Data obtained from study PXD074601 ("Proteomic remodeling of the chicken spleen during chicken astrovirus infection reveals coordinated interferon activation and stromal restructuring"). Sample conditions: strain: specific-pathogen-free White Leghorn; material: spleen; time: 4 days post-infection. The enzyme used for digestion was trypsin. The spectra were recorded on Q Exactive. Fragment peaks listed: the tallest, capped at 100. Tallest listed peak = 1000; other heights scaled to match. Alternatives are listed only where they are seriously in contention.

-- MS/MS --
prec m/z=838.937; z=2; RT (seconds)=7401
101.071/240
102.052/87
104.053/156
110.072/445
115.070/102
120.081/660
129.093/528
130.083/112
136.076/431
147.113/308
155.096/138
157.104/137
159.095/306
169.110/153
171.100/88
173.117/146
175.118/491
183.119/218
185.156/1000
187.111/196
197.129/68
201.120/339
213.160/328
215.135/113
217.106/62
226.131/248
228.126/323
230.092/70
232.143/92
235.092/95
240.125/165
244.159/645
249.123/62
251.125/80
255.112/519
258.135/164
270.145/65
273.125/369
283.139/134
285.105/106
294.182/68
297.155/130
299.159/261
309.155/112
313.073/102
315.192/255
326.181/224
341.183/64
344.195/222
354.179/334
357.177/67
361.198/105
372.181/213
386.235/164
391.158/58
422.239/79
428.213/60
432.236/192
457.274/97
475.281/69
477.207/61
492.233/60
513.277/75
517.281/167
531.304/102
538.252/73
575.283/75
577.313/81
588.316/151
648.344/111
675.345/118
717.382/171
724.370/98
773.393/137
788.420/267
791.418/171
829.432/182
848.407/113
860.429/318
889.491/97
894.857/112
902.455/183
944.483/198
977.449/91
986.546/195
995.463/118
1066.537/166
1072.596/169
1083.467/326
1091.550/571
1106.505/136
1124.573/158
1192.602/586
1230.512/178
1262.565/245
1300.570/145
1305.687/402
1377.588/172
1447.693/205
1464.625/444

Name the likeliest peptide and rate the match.
* AGGSVLTFDQLAMAAPK, probability 0.99

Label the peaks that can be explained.
101.071 a2 | 104.053 imm. M | 120.081 imm. F | 147.113 y1 | 255.112 b4-H2O | 354.179 b5-H2O | 357.177 internal-DQL | 372.181 b5 | 386.235 y4 | 391.158 internal-FDQ | 428.213 internal-DQLA | 517.281 y5 | 588.316 y6 | 848.407 b9 | 944.483 y9 | 1091.550 y10 | 1192.602 y11 | 1305.687 y12